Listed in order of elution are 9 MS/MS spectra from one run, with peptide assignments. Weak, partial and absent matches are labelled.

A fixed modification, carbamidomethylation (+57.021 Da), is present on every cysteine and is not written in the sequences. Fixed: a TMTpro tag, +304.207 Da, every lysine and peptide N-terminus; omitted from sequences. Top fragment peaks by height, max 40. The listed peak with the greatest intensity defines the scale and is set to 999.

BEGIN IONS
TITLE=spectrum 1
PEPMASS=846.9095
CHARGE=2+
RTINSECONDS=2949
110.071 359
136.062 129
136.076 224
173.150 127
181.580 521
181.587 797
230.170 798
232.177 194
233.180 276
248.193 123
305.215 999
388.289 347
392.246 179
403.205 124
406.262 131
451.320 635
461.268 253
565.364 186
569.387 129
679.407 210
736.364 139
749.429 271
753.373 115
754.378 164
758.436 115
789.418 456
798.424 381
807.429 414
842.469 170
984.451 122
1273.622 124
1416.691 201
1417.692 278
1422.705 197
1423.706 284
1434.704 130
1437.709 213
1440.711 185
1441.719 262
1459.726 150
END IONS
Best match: SS(+79.97)YEYNNK
Conf.: high, 95%
Precursor mass error: -0.5 ppm
Share of listed intensity explained: 27%
Protein match: Zinc finger protein, putative (PF3D7_0308100, O77322)
Residues the ladder does not order: S2-E4
Annotation: y1 at 451.32, y2 at 565.36, y3 at 679.41, y4 at 842.47, b1 at 392.25, b2-H3PO4 at 461.27, b4-H3PO4 at 753.37, Imm-Y at 136.08, cleaved tag at 305.22

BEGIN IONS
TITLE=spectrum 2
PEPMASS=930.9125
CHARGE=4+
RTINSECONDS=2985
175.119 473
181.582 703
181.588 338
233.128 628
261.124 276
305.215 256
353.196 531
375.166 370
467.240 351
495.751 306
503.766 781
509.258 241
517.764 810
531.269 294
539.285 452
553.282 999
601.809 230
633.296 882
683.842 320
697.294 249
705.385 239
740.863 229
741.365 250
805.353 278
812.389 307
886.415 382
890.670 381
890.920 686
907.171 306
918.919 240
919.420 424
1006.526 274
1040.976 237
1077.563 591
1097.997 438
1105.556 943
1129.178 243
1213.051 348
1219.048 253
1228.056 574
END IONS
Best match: REDNNTAPYNSGVNLS(+79.97)SSSNFRNDSSSNM(+15.99)R
Conf.: very low, 20%
Other contenders: REDNNTAPYNSGVNLSS(+79.97)SSNFRNDSSSNM(+15.99)R (very low, 20%); REDNNTAPYNSGVNLSSS(+79.97)SNFRNDSSSNM(+15.99)R (very low, 20%); REDNNTAPYNSGVNLSSSS(+79.97)NFRNDSSSNM(+15.99)R (very low, 20%)
Annotation (best match): y1 at 175.12, y6 at 697.29, b3 at 705.39, b3++ at 353.20, b5++ at 467.24, b6++ at 517.76, b7 at 1105.56, b7++ at 553.28, b8++ at 601.81, b12++ at 812.39, y6-CH4SO at 633.30, a7 at 1077.56, PYN internal at 375.17, cleaved tag at 305.22

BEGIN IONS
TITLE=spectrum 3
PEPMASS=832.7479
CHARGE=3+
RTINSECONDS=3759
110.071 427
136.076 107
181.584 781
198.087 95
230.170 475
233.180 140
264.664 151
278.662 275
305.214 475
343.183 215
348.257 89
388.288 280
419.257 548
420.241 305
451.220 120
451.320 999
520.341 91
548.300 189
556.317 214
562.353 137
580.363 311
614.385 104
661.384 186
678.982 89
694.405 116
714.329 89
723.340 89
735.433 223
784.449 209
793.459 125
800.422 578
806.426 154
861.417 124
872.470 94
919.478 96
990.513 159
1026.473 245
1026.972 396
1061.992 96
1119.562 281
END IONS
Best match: DGAIINNRPSS(+79.97)DEEYK
Conf.: low, 45%
Other contenders: DGAIINNRPS(+79.97)SDEEYK (low, 45%)
Protein match: Niemann-Pick type C1-related protein (NCR1, Q8I266)
Annotation (best match): y1 at 451.32, y2 at 614.39, y4 at 872.47, b1 at 420.24, b3 at 548.30, b4 at 661.38, Imm-Y at 136.08, cleaved tag at 305.21

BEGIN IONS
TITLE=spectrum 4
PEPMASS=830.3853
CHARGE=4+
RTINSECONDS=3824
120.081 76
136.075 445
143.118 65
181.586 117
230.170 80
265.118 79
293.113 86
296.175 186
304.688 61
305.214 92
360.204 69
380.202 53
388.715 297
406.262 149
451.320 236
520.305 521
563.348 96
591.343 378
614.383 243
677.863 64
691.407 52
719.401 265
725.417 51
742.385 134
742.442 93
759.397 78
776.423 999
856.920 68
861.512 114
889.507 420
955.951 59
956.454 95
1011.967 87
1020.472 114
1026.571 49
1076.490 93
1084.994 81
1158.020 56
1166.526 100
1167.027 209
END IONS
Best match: TNAQGIYEES(+79.97)ENDEGRDHFQYK
Conf.: very high, 99%
Precursor mass error: -0.1 ppm
Share of listed intensity explained: 82%
Protein match: Eukaryotic translation initiation factor 2-alpha kinase PK4 (PK4, C6KTB8)
Residues the ladder does not order: Y7-E11, N12-D13, G15-D17, H18-F19
Annotation: y1 at 451.32, y2 at 614.38, y3 at 742.44, y5 at 1026.57, y8++ at 677.86, y9++ at 742.39, y11++ at 856.92, b1 at 406.26, b2 at 520.31, b3 at 591.34, b4 at 719.40, b5 at 776.42, b6 at 889.51, y3-NH3 at 725.42, y13-H3PO4++ at 955.95, y14-H3PO4++ at 1020.47, y15-H3PO4++ at 1084.99, b5-NH3 at 759.40, b18-H3PO4++ at 1166.53, a3 at 563.35, a4 at 691.41, a6 at 861.51, YE-CO internal at 265.12, YE internal at 293.11, Imm-F at 120.08, Imm-Y at 136.08, cleaved tag at 305.21, y13-H3PO4++ iso1 at 956.45, b18-H3PO4++ iso1 at 1167.03

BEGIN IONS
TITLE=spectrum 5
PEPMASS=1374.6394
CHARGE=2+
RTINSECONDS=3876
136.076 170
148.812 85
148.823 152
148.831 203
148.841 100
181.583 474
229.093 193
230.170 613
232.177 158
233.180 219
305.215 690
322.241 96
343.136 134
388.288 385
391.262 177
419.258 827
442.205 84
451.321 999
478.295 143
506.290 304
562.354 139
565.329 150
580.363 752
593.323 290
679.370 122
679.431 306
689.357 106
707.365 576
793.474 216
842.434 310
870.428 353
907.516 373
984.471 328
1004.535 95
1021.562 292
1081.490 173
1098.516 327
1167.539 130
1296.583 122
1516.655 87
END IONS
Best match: NSSNYNNS(+79.97)EGYINNNVEK
Conf.: very high, 98%
Precursor mass error: -1.6 ppm
Share of listed intensity explained: 78%
Protein match: Basal complex protein BCP1 (PF3D7_1436200, Q8ILA2)
Residues the ladder does not order: S8-I12
Annotation: y1 at 451.32, y2 at 580.36, y3 at 679.43, y4 at 793.47, y5 at 907.52, y6 at 1021.56, b1 at 419.26, b2 at 506.29, b3 at 593.32, b4 at 707.37, b5 at 870.43, b6 at 984.47, b7 at 1098.52, y2-H2O at 562.35, y6-NH3 at 1004.54, b4-H2O at 689.36, b7-NH3 at 1081.49, b8-H3PO4 at 1167.54, b9-H3PO4 at 1296.58, b11-H3PO4 at 1516.66, a1 at 391.26, a2 at 478.30, a3 at 565.33, a4 at 679.37, a5 at 842.43, NN internal at 229.09, NNN internal at 343.14, NNNV internal at 442.21, Imm-Y at 136.08, cleaved tag at 305.22

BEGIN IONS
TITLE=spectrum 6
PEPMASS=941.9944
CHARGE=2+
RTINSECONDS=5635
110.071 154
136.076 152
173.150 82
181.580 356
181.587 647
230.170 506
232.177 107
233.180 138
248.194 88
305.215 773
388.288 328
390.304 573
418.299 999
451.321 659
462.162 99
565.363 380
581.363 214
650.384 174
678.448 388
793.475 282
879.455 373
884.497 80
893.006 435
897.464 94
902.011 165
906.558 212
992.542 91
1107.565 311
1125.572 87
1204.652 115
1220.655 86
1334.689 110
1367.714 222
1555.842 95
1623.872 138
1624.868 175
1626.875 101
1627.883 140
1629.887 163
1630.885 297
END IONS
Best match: IYS(+79.97)NDIDLNK
Conf.: very high, 99%
Precursor mass error: +0.4 ppm
Share of listed intensity explained: 62%
Protein match: Uncharacterized protein (PF3D7_1440000, Q8IL70)
Residues the ladder does not order: S3-D5
Annotation: y1 at 451.32, y2 at 565.36, y3 at 678.45, y4 at 793.48, y5 at 906.56, b1 at 418.30, b2 at 581.36, y8-H3PO4 at 1204.65, y9-H3PO4 at 1367.71, b3-H3PO4 at 650.38, b5-H3PO4 at 879.46, b6-H3PO4 at 992.54, b7-H3PO4 at 1107.57, b8-H3PO4 at 1220.66, b9-H3PO4 at 1334.69, a1 at 390.30, parent-H3PO4++ at 893.01, Imm-Y at 136.08, cleaved tag at 305.22

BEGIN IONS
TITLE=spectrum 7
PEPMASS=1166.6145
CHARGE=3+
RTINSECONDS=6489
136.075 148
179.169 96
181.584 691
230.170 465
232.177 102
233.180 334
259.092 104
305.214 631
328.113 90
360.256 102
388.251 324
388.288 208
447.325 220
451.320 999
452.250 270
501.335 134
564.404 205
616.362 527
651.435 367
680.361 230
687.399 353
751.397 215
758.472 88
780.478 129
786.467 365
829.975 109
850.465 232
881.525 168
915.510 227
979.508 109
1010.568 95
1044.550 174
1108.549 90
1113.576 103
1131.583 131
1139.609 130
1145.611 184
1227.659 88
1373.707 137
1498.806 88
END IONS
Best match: M(+15.99)IDAVEESIEISSDSKEETESIK
Conf.: very high, 99%
Precursor mass error: +1.5 ppm
Share of listed intensity explained: 64%
Protein match: Circumsporozoite protein (PF3D7_0220000, O96275)
Residues the ladder does not order: I2-D3, S8-D14
Annotation: y1 at 451.32, y2 at 564.40, y3 at 651.44, y4 at 780.48, y5 at 881.53, y6 at 1010.57, y7 at 1139.61, y8++ at 786.47, y9++ at 829.98, b1 at 452.25, b3 at 680.36, b4 at 751.40, b5 at 850.47, b6 at 979.51, b7 at 1108.55, b2-CH4SO at 501.34, b3-CH4SO at 616.36, b4-CH4SO at 687.40, b6-CH4SO at 915.51, b7-CH4SO at 1044.55, b8-CH4SO at 1131.58, b10-CH4SO at 1373.71, cleaved tag at 305.21

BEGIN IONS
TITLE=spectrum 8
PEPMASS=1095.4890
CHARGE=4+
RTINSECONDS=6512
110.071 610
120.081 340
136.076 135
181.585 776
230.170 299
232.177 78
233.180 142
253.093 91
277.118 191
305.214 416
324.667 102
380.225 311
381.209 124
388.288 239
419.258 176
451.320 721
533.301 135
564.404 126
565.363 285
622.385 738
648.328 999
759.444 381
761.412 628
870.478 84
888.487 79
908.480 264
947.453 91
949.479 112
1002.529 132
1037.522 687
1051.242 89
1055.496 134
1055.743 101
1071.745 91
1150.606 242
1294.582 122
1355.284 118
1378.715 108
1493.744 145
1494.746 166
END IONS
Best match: NNDIFEILDDHFDEDS(+79.97)DRPEDM(+15.99)NSINEHGNK
Conf.: low, 55%
Other contenders: NNDIFEILDDHFDEDSDRPEDM(+15.99)NS(+79.97)INEHGNK (low, 40%)
Protein match: ATP-dependent RNA helicase DDX60, putative (PF3D7_0903400, Q8I3B4)
Annotation (best match): y1 at 451.32, y2 at 565.36, y3 at 622.39, y4 at 759.44, y4++ at 380.23, y5 at 888.49, y6 at 1002.53, b1 at 419.26, b2 at 533.30, b3 at 648.33, b4 at 761.41, b5 at 908.48, b6 at 1037.52, b7 at 1150.61, b9 at 1378.72, b10 at 1493.74, y5-H2O at 870.48, DH internal at 253.09, FE internal at 277.12, Imm-H at 110.07, Imm-F at 120.08, cleaved tag at 305.21, b10 iso1 at 1494.75

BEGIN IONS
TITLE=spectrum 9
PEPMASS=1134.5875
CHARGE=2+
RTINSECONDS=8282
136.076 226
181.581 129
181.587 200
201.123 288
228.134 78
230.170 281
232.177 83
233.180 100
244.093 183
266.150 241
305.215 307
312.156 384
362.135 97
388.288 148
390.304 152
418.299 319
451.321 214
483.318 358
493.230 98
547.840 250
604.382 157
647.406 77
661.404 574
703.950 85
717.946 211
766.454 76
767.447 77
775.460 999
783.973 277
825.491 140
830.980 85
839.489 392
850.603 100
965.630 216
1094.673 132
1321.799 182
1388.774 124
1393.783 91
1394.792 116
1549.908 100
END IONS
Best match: LKDELNLDQYES(+79.97)I
Conf.: very high, 98%
Precursor mass error: +0.9 ppm
Share of listed intensity explained: 57%
Protein match: Uncharacterized protein (PF3D7_0910300, Q8I349)
Residues the ladder does not order: L5-N6, Y10-I13
Annotation: b1 at 418.30, b2 at 850.60, b3 at 965.63, b4 at 1094.67, b6 at 1321.80, b6++ at 661.40, b7++ at 717.95, b8 at 1549.91, b8++ at 775.46, b9++ at 839.49, y2-H3PO4 at 201.12, y4-H3PO4 at 493.23, b8-H2O++ at 766.45, b9-NH3++ at 830.98, a1 at 390.30, LN internal at 228.13, DQ internal at 244.09, Imm-Y at 136.08, cleaved tag at 305.22

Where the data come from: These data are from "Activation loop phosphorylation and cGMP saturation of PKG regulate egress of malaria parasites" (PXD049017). Sample source (organism): Plasmodium falciparum 3D7. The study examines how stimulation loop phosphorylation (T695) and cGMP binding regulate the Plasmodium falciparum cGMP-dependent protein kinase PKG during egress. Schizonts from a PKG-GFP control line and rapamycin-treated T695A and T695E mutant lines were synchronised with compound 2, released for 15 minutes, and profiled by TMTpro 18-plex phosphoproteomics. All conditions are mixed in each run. Conditions of this sample: strain: 3D7; material: schizonts; treatment: compound 2 for 2 h then washout for 15 min; extract: phosphopeptides (SMOAC TiO2 and Fe-NTA), high pH reversed-phase fraction; tmt mix: PKG-GFP control, pkg T695A and pkg T695E lines (rapamycin treated), 3 biological x 2 technical replicates; fraction: 4. Enzyme used for proteolysis: trypsin. The peptide ions were fragmented by HCD; the mass spectrometer was Orbitrap Eclipse.